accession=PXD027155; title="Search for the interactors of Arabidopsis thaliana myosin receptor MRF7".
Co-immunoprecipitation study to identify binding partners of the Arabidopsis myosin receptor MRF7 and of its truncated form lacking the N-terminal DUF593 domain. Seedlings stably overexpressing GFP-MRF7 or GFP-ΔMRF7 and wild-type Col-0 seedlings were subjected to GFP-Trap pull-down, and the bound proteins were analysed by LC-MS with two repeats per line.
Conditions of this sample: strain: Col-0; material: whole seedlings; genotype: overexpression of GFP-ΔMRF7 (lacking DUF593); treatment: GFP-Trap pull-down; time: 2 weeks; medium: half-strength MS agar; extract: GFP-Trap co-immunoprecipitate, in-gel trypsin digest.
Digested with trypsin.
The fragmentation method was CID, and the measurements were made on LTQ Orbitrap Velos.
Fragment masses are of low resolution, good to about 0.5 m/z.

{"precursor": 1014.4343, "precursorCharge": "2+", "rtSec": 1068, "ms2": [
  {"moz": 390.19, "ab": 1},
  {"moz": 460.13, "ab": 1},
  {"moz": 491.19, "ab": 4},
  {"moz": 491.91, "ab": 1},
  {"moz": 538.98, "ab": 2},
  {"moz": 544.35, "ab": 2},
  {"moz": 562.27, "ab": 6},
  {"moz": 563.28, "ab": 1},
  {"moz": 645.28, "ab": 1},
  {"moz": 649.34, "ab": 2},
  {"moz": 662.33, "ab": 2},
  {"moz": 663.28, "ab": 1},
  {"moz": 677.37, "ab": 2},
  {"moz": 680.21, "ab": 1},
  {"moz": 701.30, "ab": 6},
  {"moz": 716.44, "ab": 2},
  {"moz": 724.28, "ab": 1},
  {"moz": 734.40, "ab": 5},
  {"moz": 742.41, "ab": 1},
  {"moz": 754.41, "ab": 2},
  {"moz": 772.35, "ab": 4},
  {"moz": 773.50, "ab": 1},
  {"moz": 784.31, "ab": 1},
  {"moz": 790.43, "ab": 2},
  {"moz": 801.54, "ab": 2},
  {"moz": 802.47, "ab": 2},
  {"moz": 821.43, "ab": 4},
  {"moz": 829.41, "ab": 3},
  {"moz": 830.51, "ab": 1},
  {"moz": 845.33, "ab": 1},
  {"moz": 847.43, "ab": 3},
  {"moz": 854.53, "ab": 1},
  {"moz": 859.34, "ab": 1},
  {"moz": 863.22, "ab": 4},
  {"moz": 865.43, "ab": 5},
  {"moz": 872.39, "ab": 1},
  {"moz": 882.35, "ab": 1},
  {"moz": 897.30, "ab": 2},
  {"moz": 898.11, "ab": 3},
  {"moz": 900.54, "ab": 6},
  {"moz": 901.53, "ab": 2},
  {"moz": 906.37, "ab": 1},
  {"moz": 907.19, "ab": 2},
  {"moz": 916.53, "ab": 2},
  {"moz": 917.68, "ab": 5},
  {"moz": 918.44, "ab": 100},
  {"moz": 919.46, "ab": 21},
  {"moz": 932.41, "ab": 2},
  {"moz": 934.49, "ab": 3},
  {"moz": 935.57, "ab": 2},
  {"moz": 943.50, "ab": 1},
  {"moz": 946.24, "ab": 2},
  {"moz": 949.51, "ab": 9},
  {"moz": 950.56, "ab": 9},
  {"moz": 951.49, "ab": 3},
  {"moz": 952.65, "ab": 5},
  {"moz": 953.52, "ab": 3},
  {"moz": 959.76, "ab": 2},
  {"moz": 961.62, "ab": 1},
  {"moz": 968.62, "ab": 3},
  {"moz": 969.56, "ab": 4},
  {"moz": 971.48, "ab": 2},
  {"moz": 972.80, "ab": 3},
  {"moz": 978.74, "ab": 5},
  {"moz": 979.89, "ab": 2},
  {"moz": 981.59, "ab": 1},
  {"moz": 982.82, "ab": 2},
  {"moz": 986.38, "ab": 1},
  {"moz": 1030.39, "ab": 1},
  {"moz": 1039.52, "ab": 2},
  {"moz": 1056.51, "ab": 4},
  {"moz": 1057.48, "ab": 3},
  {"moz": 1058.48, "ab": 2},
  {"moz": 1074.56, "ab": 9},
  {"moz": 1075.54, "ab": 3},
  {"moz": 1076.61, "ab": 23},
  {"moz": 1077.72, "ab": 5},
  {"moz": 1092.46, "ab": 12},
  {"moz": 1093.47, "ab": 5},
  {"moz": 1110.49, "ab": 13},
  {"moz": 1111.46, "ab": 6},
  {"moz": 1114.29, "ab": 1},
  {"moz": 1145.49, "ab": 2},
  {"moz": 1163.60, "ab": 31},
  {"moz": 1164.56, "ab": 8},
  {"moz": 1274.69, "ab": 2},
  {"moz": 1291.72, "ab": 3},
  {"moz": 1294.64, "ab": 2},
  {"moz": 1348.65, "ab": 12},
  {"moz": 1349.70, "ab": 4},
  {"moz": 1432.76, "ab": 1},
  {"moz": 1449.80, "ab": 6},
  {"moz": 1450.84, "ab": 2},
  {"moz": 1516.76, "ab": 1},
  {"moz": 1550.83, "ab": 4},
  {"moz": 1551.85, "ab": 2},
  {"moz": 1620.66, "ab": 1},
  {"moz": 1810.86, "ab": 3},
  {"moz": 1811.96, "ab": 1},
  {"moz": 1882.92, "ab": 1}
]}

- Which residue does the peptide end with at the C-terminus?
  K, that is, lysine.

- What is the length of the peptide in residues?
  It has 21 residues.

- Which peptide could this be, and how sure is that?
  #1 DTSC[+71.0371]TTGQSSAPSGDATGDAK [90%]

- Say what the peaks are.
  491.19: y5
677.37: y7
734.40: y8
821.43: y9
918.44: y10
1076.61: y12
1163.60: y13
1291.72: y14
1348.65: y15
1449.80: y16
1550.83: y17
865.43: b8
1039.52: b10
1110.49: b11
1294.64: b13
1810.86: b19
900.54: y10-H2O
971.48: y11-H2O
1145.49: y13-H2O
1274.69: y14-NH3
847.43: b8-H2O
934.49: b9-H2O
1092.46: b11-H2O
919.46: y10+i
935.57: b9-H2O+i
1077.72: y12+i
1111.46: b11+i
1164.56: y13+i
1349.70: y15+i
1450.84: y16+i
1551.85: y17+i
1811.96: b19+i

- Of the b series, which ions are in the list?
  b8, b10, b11, b13 and b19.

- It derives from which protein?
  Ubiquitin-like domain-containing protein (Q9FH07), residues 614 to 634; the same sequence is also encoded elsewhere (other genes: 4).

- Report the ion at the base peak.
  m/z 918.44 is identified as y10, representing the last 10 residues (PSGDATGDAK), charge 1+.